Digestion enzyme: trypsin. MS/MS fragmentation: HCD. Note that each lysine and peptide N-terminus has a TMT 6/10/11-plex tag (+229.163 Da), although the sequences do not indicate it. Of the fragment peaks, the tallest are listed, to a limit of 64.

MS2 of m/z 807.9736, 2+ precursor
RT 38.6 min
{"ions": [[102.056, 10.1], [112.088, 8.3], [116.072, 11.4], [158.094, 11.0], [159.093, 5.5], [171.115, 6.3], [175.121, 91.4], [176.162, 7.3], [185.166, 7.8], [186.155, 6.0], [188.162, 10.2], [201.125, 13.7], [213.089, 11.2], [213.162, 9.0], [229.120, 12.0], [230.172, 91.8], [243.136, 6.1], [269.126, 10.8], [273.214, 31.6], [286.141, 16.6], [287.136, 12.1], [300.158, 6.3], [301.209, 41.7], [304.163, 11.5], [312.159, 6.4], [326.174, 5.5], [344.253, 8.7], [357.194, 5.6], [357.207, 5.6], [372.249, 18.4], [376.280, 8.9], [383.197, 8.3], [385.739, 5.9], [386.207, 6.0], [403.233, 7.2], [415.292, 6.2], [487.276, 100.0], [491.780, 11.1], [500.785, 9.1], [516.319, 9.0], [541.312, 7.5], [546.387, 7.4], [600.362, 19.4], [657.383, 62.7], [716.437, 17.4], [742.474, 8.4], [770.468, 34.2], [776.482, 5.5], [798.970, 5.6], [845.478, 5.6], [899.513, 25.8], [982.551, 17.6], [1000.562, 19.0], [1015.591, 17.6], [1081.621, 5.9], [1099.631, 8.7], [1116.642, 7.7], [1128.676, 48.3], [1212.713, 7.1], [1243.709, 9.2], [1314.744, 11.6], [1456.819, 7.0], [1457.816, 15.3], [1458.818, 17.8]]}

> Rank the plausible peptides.
AADLGLETVLVER (very high)

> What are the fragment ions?
102.056 is immonium E, 112.088 is immonium R-NH3, 158.094 is y1-NH3, 171.115 is int(LG), 175.121 is y1, 185.166 is int(VL-CO), 201.125 is int(TV), 213.162 is int(VL), 229.120 is int(DL), 230.172 is intact tag, 243.136 is int(LE), 273.214 is a1, 286.141 is int(DLG), 287.136 is y2-NH3, 300.158 is int(ADL), 301.209 is b1, 304.163 is y2, 344.253 is a2, 372.249 is b2, 386.207 is y3-NH3, 403.233 is y3, 487.276 is b3, 516.319 is y4, 600.362 is b4, 657.383 is b5, 716.437 is y6, 742.474 is a6, 770.468 is b6, 798.970 is prec-H2O^2, 845.478 is y7, 899.513 is b7, 982.551 is b8-H2O, 1000.562 is b8, 1015.591 is y9, 1081.621 is b9-H2O, 1099.631 is b9, 1128.676 is y10, 1212.713 is b10, 1243.709 is y11, 1314.744 is y12

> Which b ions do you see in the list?
b1, b2, b3, b4, b5, b6, b7, b8, b9 and b10.

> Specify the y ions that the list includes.
y1, y2, y3, y4, y6, y7, y9, y10, y11 and y12.